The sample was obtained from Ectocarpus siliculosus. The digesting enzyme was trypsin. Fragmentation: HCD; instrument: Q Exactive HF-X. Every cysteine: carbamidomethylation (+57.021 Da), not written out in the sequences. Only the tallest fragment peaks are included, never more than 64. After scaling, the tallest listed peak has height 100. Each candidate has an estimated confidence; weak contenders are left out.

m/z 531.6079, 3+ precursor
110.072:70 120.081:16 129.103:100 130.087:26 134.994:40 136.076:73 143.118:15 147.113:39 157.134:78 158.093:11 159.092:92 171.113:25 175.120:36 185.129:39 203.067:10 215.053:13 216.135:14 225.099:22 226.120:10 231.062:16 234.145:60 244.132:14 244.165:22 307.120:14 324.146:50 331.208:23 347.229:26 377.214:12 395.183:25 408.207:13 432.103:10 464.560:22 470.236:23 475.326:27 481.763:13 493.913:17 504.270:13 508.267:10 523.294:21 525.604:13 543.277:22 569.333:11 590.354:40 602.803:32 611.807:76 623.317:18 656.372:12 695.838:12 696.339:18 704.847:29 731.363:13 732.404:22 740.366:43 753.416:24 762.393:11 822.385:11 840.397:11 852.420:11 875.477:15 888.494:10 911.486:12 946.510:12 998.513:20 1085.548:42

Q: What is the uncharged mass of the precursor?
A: 1591.802 Da, found by subtracting 1.00728 from the m/z and multiplying the difference by 3.

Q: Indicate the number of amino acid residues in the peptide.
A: Residue count: 14.

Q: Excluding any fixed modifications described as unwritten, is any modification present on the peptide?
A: No reportable modification.

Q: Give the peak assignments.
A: 110.072 (immonium H), 129.103 (y1-H2O), 130.087 (y1-NH3), 136.076 (immonium Y), 147.113 (y1), 157.134 (a2), 159.092 (immonium W), 185.129 (b2), 216.135 (y2-H2O), 225.099 (HS internal), 234.145 (y2), 244.132 (DK internal), 324.146 (WH internal), 347.229 (y3), 377.214 (y6^2+), 395.183 (AWH internal), 408.207 (y11^3+), 470.236 (y12^3+), 475.326 (y4), 493.913 (y13^3+), 508.267 (b4), 525.604 (parent-H2O^3+), 543.277 (y10^2+), 590.354 (y5), 602.803 (y11-H2O^2+), 611.807 (y11^2+), 695.838 (y12-H2O^2+), 696.339 (y12-NH3^2+), 704.847 (y12^2+), 731.363 (y13-H2O^2+), 740.366 (y13^2+), 753.416 (y6), 822.385 (b8-H2O), 840.397 (b8), 911.486 (y8), 998.513 (y9), 1085.548 (y10)

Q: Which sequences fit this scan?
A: LAWHSSGTYDKISK (near certain)